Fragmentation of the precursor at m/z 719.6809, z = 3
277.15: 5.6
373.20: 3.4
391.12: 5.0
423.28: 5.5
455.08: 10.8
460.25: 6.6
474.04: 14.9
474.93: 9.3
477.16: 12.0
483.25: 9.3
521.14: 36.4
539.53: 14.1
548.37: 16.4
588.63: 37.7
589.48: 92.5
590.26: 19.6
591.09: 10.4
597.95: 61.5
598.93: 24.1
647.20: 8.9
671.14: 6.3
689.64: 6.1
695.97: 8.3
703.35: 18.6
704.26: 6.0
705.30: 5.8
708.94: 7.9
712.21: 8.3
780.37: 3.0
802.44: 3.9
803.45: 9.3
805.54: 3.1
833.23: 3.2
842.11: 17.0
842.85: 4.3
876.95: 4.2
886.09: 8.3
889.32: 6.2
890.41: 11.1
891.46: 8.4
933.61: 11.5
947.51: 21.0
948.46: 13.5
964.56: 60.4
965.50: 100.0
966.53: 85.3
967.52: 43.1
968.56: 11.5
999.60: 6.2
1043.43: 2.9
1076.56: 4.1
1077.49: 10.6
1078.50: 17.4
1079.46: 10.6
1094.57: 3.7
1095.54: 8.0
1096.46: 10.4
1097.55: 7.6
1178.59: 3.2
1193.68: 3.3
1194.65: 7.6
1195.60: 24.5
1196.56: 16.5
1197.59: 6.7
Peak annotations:
m/z 589.48: y5
m/z 539.53: b4
m/z 689.64: y11(2+)
m/z 1178.59: b9
m/z 780.37: b6
Possible identities:
- IFYDLQLERDC(+57.02)DN(+0.98)VVTR (0.65)
- IFYDLQLERDC(+57.02)DNVVTR(+0.98) (0.10)
Precursor neutral mass: 2156.021 Da

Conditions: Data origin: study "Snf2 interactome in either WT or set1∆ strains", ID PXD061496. Sample source (organism): Saccharomyces cerevisiae. Sample conditions: material: Snf2-GFP affinity purification; extract: GFP nanobody pull-down, in-gel trypsin digest. The peptides result from digestion with trypsin. Measured on Orbitrap Fusion. Expect fragment mass errors of up to 0.5 m/z.